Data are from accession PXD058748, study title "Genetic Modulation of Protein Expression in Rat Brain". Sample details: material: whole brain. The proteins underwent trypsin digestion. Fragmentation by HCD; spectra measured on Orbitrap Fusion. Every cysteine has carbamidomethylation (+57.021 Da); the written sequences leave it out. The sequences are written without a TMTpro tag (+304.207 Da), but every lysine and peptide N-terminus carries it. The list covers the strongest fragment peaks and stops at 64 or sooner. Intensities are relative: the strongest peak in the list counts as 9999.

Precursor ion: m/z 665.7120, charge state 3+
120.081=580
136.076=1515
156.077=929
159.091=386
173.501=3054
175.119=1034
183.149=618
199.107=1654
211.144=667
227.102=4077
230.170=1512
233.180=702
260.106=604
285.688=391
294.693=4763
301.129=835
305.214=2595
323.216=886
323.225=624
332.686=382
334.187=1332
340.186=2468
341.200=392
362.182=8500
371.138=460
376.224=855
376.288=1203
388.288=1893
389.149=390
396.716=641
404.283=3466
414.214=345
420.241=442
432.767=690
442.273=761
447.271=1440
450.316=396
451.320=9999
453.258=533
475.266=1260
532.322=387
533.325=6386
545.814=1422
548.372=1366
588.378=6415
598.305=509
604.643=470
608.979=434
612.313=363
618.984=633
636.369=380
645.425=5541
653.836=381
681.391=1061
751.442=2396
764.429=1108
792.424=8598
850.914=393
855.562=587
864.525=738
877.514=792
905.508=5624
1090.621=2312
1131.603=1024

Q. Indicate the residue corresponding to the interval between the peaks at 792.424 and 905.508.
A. The interval measures 113.084 and matches leucine or isoleucine (L/I), residue mass 113.084.

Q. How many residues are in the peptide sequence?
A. Residues: 11.

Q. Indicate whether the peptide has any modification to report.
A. No, nothing to report.

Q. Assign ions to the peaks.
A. {"Imm-Y": 136.08, "int. LP-CO": 183.15, "int. PE-CO": 199.11, "int. LP": 211.14, "int. PE": 227.10, "int. MQ": 260.11, "y2++": 294.69, "int. YH": 301.13, "cleaved tag": 305.21, "int. LPE": 340.19, "int. EMQ-H2O": 371.14, "y3++": 376.22, "a1": 376.29, "int. EMQ": 389.15, "b1": 404.28, "int. LYH": 414.21, "y4++": 432.77, "y1": 451.32, "b2": 533.33, "y6++": 545.81, "y2": 588.38, "a3": 636.37, "y3": 751.44, "a4": 764.43, "b4": 792.42, "y4": 864.53, "a5": 877.51, "b5": 905.51, "y6": 1090.62, "b7": 1131.60}

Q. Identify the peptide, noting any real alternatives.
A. VEMQLPELYHK
ID confidence: confident, 99%